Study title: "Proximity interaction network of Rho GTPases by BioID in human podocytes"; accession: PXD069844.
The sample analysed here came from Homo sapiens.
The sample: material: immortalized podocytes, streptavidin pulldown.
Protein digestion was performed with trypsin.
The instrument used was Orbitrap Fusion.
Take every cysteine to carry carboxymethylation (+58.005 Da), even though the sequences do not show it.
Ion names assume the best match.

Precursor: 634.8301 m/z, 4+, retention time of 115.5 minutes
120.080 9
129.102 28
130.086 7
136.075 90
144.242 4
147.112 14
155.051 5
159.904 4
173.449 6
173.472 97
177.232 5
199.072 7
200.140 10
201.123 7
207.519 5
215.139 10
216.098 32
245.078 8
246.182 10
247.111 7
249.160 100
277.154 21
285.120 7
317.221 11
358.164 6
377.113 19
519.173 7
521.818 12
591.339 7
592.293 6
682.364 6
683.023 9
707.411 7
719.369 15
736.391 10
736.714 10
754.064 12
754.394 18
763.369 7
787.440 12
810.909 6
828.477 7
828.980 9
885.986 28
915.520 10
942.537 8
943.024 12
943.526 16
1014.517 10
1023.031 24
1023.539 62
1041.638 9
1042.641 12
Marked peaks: y1-18 = 129.102; y1-17 = 130.086; imm Y = 136.075; y1 = 147.112; int IS = 201.123; int SQ = 216.098; int DE = 245.078; y2 = 246.182; a2 = 249.160; b2 = 277.154; y3 = 317.221; int IDE = 358.164; int SQC = 377.113; y17(3+) = 682.364; y12(2+) = 707.411; y19(3+) = 754.064; y19(3+) isotope = 754.394; y7 = 787.440; y14(2+) = 828.477; y14(2+) isotope = 828.980; y15(2+) = 885.986; y8 = 915.520; y16(2+) = 942.537; y17-17(2+) = 1014.517; y17(2+) = 1023.031
Suggested sequence: YISQCIDEIKQELKQDNIAVK
Confidence: almost certain
Alternatives: none in contention
Mods: only the fixed ones | Formula: C110H182N28O38S | Calculated monoisotopic mass: 2535.2891 Da | Share of listed intensity explained: 57% | Cleavages seen: 11 of 20 | Protein match: AP-3 complex subunit delta-1 (AP3D1, O14617) | Taxon: Homo sapiens | Measured neutral mass: 2535.291 Da | Residues the ladder does not order: Y1-I2, S3-Q4, E8-I9, K10-L13, Q15-I18